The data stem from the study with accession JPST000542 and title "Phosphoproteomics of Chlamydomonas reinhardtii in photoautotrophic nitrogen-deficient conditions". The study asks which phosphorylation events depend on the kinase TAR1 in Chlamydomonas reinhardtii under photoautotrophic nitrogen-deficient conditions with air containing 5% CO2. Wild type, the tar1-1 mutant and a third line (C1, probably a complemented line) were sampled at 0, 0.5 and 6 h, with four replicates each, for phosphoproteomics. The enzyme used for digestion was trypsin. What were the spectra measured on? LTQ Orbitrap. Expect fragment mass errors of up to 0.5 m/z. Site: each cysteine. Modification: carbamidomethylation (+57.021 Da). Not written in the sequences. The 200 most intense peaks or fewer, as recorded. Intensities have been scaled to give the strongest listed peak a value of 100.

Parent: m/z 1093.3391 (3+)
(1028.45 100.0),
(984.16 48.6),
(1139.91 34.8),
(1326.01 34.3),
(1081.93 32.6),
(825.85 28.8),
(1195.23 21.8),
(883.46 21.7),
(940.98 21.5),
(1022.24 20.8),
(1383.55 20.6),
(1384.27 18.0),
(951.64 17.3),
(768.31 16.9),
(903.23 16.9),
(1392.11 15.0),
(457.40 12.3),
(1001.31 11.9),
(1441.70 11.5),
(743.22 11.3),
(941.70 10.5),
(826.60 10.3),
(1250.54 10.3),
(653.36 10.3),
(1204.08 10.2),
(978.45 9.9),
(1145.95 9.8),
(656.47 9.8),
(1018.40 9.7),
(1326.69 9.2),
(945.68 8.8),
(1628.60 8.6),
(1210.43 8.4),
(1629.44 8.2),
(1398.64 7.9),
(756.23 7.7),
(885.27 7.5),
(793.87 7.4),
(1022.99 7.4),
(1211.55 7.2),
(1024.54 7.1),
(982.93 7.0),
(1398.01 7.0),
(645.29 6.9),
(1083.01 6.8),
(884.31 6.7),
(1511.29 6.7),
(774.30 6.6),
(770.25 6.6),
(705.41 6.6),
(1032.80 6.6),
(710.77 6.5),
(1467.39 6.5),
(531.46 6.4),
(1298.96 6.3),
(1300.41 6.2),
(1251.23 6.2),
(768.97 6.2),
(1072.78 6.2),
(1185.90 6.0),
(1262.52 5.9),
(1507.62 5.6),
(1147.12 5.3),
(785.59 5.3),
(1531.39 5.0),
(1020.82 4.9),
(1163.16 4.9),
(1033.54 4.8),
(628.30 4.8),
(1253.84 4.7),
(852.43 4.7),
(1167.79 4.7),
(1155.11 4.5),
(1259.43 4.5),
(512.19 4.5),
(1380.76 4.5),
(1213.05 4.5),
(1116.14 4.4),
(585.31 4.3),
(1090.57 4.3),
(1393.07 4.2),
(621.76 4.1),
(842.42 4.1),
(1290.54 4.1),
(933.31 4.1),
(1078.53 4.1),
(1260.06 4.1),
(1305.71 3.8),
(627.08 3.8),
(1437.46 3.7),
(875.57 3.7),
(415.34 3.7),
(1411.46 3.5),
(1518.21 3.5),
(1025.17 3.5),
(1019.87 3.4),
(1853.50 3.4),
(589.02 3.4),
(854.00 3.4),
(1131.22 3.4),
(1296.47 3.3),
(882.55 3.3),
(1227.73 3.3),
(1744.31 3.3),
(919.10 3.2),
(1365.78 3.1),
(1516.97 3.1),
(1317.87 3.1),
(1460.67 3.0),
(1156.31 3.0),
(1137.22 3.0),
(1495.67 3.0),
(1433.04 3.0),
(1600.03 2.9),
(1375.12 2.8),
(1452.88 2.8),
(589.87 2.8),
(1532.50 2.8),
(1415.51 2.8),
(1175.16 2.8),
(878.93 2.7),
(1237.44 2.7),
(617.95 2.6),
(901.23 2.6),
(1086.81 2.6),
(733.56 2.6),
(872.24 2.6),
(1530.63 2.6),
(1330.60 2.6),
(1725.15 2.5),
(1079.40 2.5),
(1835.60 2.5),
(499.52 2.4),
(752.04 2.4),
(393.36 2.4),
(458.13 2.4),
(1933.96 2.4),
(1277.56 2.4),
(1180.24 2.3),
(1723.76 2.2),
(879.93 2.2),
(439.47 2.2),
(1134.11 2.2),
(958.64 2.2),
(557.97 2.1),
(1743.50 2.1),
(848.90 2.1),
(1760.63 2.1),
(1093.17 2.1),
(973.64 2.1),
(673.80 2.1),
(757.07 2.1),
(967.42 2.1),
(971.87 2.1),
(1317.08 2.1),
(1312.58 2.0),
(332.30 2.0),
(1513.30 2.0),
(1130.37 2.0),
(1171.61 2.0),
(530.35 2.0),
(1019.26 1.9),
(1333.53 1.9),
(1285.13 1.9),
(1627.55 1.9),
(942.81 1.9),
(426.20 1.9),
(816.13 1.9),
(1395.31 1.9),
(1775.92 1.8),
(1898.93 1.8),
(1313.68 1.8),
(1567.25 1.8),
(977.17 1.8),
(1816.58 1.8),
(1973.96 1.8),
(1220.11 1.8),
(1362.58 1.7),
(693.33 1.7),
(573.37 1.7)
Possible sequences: {"DDS[+79.9663]DDDEEDS[+79.9663]DDDDDDEDM[+15.9949]EEAKPAAAK": "99%"}
Mods: phosphorylation on S3, phosphorylation on S10 and oxidation on M19
Formula: C117H174N30O74P2S
Calculated monoisotopic mass: 3276.9971 Da
Precursor mass error: -0.5 ppm
Matched intensity: 36%
Bonds covered: 15 of 27
Observed mass: 3276.995 Da
Residues whose order the peaks leave open: D1-D4, S10-D11, E17-E20, P24-K28
Interpreted peaks: y26-H3PO4 3+ = 984.16, y23 2+ = 1326.01, y19 2+ = 1081.93, y15 2+ = 825.85, y21-H2O 2+ = 1195.23, y16 2+ = 883.46, y17 2+ = 940.98, y24 2+ = 1383.55, y14 2+ = 768.31, b8-H3PO4 = 903.23, y25-H3PO4 2+ = 1392.11, y5 = 457.40, b8 = 1001.31, b6 = 743.22, y12 2+ = 653.36, y21 2+ = 1204.08, b16-H2O 2+ = 978.45, y7 = 656.47, b9-H3PO4 = 1018.40, b13 = 1628.60, b13 isotope = 1629.44, b6-H3PO4 = 645.29, b7-H3PO4 = 774.30, b11-H3PO4 = 1300.41, y8 = 785.59, b5 = 628.30, y6 = 585.31, y12 = 1305.71, b14 = 1743.50, b9-H3PO4 isotope = 1019.26